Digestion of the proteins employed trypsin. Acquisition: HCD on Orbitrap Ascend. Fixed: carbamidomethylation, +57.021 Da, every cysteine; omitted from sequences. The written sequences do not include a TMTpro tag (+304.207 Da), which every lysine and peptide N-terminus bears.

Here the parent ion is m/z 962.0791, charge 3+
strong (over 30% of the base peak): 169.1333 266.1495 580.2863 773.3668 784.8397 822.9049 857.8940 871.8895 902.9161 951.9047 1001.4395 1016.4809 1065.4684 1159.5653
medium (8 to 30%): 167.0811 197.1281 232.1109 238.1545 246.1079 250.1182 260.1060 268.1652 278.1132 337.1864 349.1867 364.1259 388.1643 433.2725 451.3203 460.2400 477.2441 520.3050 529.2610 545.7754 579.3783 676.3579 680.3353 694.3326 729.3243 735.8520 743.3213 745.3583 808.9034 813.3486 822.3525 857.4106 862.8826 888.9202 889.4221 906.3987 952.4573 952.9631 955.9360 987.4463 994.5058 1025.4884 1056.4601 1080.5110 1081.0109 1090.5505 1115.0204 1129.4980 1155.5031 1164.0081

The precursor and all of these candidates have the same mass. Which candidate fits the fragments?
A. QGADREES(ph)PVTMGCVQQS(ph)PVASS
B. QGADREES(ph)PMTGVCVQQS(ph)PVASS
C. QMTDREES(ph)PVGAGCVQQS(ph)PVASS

Final answer: B, QGADREES(ph)PMTGVCVQQS(ph)PVASS. Matched b and y ions: 10 for A, 12 for B and 7 for C.

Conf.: very high, 99%
Matched peaks:
169.1333  PV-CO internal
197.1281  PV internal
232.1109  VC-CO internal
246.1079  y3-H2O
260.1060  VC internal
268.1652  PVA internal
364.1259  S(ph)PV internal
388.1643  CVQ internal
433.2725  b1
460.2400  y5
529.2610  y6-H3PO4
545.7754  b7²⁺
580.2863  b8-H3PO4²⁺
676.3579  b4
694.3326  b10-H3PO4²⁺
743.3213  b10²⁺
773.3668  b12-H3PO4²⁺
784.8397  b11-H2O²⁺
813.3486  b12-H2O²⁺
822.3525  b12²⁺
822.9049  b13-H3PO4²⁺
862.8826  b13-H2O²⁺
871.8895  b13²⁺
902.9161  b14-H3PO4²⁺
951.9047  b14²⁺
952.4573  b15-H3PO4²⁺
952.9631  b15-H3PO4²⁺+i
1001.4395  b15²⁺
1016.4809  b16-H3PO4²⁺
1056.4601  b16-H2O²⁺
1065.4684  b16²⁺
1080.5110  b17-H3PO4²⁺
1081.0109  b17-H3PO4²⁺+i
1090.5505  b7
1129.4980  b17²⁺
1159.5653  b8-H3PO4
1164.0081  b18-H3PO4²⁺